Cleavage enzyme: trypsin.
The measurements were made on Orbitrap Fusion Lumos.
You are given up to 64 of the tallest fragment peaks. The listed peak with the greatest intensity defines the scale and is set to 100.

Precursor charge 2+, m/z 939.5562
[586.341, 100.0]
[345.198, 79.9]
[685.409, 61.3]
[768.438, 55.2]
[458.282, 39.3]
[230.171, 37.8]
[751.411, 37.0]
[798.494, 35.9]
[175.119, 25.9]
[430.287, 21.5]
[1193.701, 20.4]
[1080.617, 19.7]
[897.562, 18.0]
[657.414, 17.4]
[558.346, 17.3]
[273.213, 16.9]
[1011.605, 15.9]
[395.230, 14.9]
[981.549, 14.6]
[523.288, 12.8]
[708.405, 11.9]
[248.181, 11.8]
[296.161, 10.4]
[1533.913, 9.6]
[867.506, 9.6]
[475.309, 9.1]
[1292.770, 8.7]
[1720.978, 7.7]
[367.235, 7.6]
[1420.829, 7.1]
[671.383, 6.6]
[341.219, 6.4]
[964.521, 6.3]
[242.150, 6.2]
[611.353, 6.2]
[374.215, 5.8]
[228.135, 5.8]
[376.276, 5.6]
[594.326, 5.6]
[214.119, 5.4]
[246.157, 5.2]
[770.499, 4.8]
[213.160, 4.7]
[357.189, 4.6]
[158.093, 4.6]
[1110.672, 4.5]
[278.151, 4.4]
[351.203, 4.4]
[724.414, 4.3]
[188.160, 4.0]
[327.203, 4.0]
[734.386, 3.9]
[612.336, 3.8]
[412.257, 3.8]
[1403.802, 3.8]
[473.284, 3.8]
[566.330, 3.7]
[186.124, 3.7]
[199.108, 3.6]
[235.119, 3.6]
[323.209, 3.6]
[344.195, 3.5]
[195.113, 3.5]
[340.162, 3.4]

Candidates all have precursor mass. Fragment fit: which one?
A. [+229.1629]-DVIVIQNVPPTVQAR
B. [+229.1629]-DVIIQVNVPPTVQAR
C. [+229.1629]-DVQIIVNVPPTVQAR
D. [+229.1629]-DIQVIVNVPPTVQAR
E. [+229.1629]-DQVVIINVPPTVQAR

The answer is D. Counting the matched b and y ions gives 13 for A, 15 for B, 17 for C, 21 for D and 13 for E.

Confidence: very strong, 99%
Fragment ions: {"586.34": "b3", "345.20": "b1", "685.41": "b4", "768.44": "y7", "458.28": "b2", "230.17": "cleaved tag", "751.41": "y7-NH3", "798.49": "b5", "175.12": "y1", "430.29": "a2", "1193.70": "y11", "1080.62": "y10", "897.56": "b6", "657.41": "a4", "558.35": "a3", "1011.61": "b7", "395.23": "internal VPPT", "981.55": "y9", "523.29": "internal PPTVQ", "296.16": "internal PPT", "1533.91": "y14", "867.51": "y8", "1292.77": "y12", "1420.83": "y13", "671.38": "y6", "341.22": "internal IQV", "964.52": "y9-NH3", "242.15": "internal IQ", "374.22": "y3", "228.14": "internal QV", "594.33": "internal PPTVQA", "214.12": "internal VN", "246.16": "y2", "770.50": "a5", "213.16": "internal VI", "357.19": "y3-NH3", "158.09": "y1-NH3", "1110.67": "b8", "278.15": "internal PPT-H2O", "327.20": "internal IVN", "1403.80": "y13-NH3", "473.28": "y4", "186.12": "internal VN-CO", "199.11": "internal PT", "195.11": "internal PP"}